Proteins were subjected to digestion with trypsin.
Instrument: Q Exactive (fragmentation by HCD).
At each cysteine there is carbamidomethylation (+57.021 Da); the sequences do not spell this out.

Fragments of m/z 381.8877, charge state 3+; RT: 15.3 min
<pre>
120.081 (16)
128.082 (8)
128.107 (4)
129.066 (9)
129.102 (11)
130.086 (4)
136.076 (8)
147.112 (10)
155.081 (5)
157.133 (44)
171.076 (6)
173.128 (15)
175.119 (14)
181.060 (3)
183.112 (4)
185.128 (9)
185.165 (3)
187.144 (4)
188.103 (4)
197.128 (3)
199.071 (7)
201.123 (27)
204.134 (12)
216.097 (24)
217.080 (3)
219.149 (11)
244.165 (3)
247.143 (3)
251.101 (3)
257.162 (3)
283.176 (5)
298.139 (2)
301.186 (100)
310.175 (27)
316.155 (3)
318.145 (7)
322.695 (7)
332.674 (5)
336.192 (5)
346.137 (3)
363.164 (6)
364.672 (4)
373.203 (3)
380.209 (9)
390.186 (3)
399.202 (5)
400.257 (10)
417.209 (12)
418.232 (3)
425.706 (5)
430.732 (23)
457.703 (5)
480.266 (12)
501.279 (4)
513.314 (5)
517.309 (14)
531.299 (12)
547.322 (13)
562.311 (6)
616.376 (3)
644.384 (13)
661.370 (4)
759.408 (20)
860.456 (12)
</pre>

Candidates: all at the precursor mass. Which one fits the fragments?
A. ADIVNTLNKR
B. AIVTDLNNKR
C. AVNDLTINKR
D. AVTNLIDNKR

Choose B, AIVTDLNNKR.

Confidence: confident
Fragment matches: 175.119 [y1], 531.299 [y4], 644.384 [y5], 322.695 [y5²⁺], 759.408 [y6], 380.209 [y6²⁺], 860.456 [y7], 430.732 [y7²⁺], 480.266 [y8²⁺], 185.128 [b2], 157.133 [a2]